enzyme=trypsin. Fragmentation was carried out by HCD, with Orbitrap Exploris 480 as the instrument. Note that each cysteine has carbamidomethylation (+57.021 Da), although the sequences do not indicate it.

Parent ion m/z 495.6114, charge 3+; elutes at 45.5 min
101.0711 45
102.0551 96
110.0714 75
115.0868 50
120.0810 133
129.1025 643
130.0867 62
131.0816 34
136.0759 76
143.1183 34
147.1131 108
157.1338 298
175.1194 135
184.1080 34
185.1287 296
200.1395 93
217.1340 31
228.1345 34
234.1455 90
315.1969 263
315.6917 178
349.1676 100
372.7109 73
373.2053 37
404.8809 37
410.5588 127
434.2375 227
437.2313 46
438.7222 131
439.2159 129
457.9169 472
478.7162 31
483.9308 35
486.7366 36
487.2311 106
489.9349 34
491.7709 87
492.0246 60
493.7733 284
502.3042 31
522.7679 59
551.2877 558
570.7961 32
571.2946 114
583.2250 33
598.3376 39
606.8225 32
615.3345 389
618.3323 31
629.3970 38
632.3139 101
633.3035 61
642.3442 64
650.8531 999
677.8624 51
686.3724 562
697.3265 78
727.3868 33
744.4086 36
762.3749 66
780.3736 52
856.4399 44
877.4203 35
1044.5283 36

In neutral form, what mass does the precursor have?
1483.812 Da, where the mass equals 3 times (m/z − 1.00728).

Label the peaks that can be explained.
175.1194 -> y1+, 315.1969 -> y5++, 744.4086 -> y6+, 372.7109 -> y6++, 437.2313 -> y7++, 493.7733 -> y8++, 551.2877 -> y9++, 615.3345 -> y10++, 410.5588 -> y10+++, 650.8531 -> y11++, 434.2375 -> y11+++, 686.3724 -> y12++, 457.9169 -> y12+++, 185.1287 -> b2+, 856.4399 -> b8+, 727.3868 -> y6-NH3+, 606.8225 -> y10-NH3++, 642.3442 -> y11-NH3++, 677.8624 -> y12-NH3++, 157.1338 -> a2+, 489.9349 -> parent-NH3+++, 200.1395 -> int AK, 102.0551 -> immonium E

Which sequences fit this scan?
- LAAKDLEDANRLR (secure)